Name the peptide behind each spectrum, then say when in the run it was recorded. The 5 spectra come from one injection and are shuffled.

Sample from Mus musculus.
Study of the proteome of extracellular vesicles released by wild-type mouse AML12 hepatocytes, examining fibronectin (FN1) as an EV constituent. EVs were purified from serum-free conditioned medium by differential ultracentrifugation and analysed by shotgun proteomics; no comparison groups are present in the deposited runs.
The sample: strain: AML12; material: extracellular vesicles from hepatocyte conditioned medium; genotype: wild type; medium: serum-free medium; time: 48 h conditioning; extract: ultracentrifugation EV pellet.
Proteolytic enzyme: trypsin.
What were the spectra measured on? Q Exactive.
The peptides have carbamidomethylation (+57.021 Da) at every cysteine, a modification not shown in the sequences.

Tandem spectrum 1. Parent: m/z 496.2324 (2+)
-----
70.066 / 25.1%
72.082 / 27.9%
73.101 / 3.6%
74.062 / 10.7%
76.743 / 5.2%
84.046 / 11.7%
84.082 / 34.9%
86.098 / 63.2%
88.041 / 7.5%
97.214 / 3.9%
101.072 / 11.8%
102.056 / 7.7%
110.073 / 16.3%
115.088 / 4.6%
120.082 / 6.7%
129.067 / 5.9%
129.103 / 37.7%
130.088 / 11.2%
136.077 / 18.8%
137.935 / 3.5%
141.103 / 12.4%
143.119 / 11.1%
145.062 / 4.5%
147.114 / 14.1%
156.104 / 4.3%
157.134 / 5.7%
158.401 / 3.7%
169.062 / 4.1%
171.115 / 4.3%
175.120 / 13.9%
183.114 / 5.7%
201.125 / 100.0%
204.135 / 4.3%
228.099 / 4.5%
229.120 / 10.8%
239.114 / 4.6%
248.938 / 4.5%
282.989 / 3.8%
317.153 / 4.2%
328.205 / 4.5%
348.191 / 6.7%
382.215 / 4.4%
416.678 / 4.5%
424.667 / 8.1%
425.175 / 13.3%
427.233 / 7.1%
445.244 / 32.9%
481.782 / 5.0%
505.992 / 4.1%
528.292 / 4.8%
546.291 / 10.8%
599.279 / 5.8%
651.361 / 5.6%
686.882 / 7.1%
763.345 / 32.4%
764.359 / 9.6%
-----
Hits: {"DIGCTPGSGK": "high"}
Explained peaks:
70.066,immonium P
74.062,immonium T
84.082,immonium K-NH3
86.098,immonium L/I
88.041,a1
129.103,y1-H2O
130.088,y1-NH3
143.119,IG-CO internal
145.062,GS internal
147.114,y1
171.115,IG internal
201.125,a2
204.135,y2
229.120,b2
348.191,y4
427.233,y5-H2O
445.244,y5
546.291,y6
763.345,y8
RT (min): 33.8

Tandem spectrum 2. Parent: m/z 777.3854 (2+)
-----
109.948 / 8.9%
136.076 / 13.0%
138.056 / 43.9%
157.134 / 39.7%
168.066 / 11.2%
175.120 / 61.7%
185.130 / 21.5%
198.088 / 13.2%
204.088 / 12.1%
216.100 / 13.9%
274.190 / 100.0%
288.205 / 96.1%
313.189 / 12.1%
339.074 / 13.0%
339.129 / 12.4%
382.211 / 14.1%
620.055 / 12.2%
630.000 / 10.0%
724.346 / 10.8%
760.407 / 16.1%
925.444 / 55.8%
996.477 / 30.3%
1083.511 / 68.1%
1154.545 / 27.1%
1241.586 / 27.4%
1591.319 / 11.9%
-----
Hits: {"ALQSASAGSGSFTDVR": "high"}
Explained peaks:
157.134,a2
175.120,y1
185.130,b2
198.088,QS-H2O internal
216.100,QS internal
274.190,y2
313.189,b3
382.211,b4-H2O
925.444,y9
996.477,y10
1083.511,y11
1154.545,y12
1241.586,y13
RT (min): 66.4

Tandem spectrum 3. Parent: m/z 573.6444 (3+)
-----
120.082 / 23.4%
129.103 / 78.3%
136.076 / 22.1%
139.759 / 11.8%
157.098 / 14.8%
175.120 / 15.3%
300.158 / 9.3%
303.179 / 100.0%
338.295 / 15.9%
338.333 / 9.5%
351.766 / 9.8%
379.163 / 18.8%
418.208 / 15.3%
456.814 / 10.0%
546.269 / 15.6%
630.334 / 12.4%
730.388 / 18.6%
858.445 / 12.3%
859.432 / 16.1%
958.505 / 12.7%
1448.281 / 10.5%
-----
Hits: {"GVTYNIIVEALQN[+0.9840]QR": "high"}
Explained peaks:
129.103,a2
136.076,immonium Y
157.098,b2
175.120,y1
300.158,VEA internal
303.179,y2
379.163,TYN internal
418.208,y3
546.269,y4
630.334,b6-H2O
730.388,y6
859.432,y7
958.505,y8
RT (min): 131.6

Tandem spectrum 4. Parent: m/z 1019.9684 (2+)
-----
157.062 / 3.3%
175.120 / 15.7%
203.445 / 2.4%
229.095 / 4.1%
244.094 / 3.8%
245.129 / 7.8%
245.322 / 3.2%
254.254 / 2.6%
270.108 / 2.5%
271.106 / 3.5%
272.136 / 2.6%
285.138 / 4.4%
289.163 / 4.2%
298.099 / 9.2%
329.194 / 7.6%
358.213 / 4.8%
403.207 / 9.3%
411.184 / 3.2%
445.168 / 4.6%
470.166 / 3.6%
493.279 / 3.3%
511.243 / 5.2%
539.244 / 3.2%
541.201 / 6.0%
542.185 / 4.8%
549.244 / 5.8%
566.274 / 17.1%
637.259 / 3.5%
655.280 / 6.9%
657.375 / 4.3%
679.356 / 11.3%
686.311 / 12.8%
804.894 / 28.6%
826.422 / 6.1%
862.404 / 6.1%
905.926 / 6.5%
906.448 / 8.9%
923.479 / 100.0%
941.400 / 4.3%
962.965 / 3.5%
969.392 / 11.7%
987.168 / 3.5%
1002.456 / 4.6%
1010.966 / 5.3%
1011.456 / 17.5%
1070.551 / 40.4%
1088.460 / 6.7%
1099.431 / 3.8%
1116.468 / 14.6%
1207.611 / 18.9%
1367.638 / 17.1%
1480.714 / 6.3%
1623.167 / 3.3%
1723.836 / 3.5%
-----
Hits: {"GGNSN[+0.9840]GALCHFPFLYNNR": "high"}
Explained peaks:
175.120,y1
229.095,b3
244.094,N[+0.9840]GA internal
245.129,FP internal
272.136,y2-NH3
285.138,HF internal
289.163,y2
298.099,CH internal
358.213,PFL internal
403.207,y3
411.184,LCH internal
445.168,CHF internal
470.166,b6-H2O
541.201,b7-H2O
542.185,b7-NH3
549.244,y4-NH3
566.274,y4
679.356,y5
804.894,y13²⁺
826.422,y6
862.404,y14²⁺
905.926,y15²⁺
906.448,y7-NH3
923.479,y7
941.400,a10
969.392,b10
1010.966,parent-H2O²⁺
1011.456,parent-NH3²⁺
1070.551,y8
1088.460,a11
1099.431,b11-NH3
1116.468,b11
1207.611,y9
1367.638,y10
1480.714,y11
RT (min): 112.8

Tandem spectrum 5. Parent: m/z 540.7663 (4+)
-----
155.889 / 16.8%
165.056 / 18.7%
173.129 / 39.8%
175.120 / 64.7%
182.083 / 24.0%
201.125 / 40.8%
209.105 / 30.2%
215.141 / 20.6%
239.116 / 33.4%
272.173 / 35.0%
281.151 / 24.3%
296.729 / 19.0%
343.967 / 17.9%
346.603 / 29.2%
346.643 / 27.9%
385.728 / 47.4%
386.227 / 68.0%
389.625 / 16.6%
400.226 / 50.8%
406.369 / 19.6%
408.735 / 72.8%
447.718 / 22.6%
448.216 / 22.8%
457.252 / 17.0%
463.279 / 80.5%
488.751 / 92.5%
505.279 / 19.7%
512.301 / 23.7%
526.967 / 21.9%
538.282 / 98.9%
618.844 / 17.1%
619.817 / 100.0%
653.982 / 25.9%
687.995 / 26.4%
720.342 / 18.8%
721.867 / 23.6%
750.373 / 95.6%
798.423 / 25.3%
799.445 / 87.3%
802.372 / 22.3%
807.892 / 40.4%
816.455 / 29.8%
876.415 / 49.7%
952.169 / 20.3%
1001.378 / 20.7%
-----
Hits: {"VTHAHN[+0.9840]GGFYVCPGPHRPR": "high"}
Explained peaks:
173.129,a2
175.120,y1
201.125,b2
209.105,HA internal
239.116,TH internal
272.173,y2
400.226,y7-NH3²⁺
408.735,y7²⁺
488.751,y8²⁺
538.282,y9²⁺
619.817,y10²⁺
653.982,y17³⁺
721.867,y12²⁺
750.373,y13²⁺
799.445,y7-NH3
807.892,y14²⁺
816.455,y7
876.415,y15²⁺
RT (min): 42.8